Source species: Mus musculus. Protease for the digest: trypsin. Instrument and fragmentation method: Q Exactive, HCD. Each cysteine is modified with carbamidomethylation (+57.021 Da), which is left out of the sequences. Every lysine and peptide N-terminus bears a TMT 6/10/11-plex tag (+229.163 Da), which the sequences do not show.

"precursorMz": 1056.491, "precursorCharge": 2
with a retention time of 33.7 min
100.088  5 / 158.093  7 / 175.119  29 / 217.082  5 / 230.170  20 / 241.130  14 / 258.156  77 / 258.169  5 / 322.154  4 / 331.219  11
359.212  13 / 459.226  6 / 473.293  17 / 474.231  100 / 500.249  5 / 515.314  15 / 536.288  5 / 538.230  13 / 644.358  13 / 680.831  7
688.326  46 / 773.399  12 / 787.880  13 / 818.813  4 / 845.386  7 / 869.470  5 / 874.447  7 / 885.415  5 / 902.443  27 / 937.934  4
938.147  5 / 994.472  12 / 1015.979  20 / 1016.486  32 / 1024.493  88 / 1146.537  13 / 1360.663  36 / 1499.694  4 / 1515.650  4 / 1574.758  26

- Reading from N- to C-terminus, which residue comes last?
  R = arginine.

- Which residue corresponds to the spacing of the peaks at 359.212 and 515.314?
  The separation is 156.102, consistent with arginine (R) at residue mass 156.101.

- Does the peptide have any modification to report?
  Yes, it carries oxidation on M14.

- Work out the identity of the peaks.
  y(1)-NH3 158.09 | y(1) 175.12 | tag ion 230.17 | y(2)-CH4SO 258.16 | y(2) 322.15 | a(1) 331.22 | b(1) 359.21 | int. PVFD 459.23 | y(4)-CH4SO 474.23 | b(2) 515.31 | y(4) 538.23 | b(3) 644.36 | b(9)++ 680.83 | y(6)-CH4SO 688.33 | b(4) 773.40 | b(11)++ 787.88 | a(5) 874.45 | b(5)-NH3 885.42 | b(5) 902.44 | precursor-CH4SO++ 1024.49 | y(10)-CH4SO 1146.54 | b(9) 1360.66 | b(11) 1574.76

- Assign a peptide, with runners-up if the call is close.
  EREEEPVFDVDSEM[Oxidation]R
Probability correct: 0.99

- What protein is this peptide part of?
  Titin (Ttn, A2ASS6), residues 27968 to 27982.

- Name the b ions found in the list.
  b1, b2, b3, b4, b5, b9 and b11.